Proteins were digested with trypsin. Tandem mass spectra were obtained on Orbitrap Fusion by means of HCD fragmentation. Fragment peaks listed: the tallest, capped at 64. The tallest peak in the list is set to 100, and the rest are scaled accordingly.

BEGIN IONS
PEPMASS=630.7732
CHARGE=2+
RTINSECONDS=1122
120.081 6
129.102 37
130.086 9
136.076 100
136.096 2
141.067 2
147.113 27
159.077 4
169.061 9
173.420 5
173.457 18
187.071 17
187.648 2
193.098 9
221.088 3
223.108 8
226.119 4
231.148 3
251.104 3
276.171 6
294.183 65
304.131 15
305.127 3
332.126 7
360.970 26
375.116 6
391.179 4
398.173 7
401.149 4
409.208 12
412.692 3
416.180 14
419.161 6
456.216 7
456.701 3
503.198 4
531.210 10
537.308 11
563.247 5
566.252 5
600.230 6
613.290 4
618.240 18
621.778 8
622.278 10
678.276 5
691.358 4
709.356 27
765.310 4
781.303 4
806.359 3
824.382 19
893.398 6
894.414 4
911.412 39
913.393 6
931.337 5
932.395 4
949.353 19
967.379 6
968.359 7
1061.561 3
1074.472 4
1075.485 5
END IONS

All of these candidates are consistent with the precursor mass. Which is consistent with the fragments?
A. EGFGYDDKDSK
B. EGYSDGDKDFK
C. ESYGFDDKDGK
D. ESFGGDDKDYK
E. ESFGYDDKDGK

B.

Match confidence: 0.99
Peak labels:
- 120.081: F immonium
- 129.102: y1-H2O
- 130.086: y1-NH3
- 136.076: Y immonium
- 147.113: y1
- 159.077: a2
- 169.061: b2-H2O
- 187.071: b2
- 223.108: int. YS-CO
- 251.104: int. YS
- 276.171: y2-H2O
- 294.183: y2
- 332.126: b3-H2O
- 375.116: int. SDGD
- 409.208: y3
- 412.692: y7^2+
- 416.180: int. DGDK
- 419.161: b4-H2O
- 456.216: y8^2+
- 537.308: y4
- 566.252: y10^2+
- 621.778: p-H2O^2+
- 622.278: p-H2O^2+ M+1
- 709.356: y6
- 806.359: y7-H2O
- 824.382: y7
- 893.398: y8-H2O
- 911.412: y8
- 949.353: b9-H2O
- 967.379: b9
- 1074.472: y9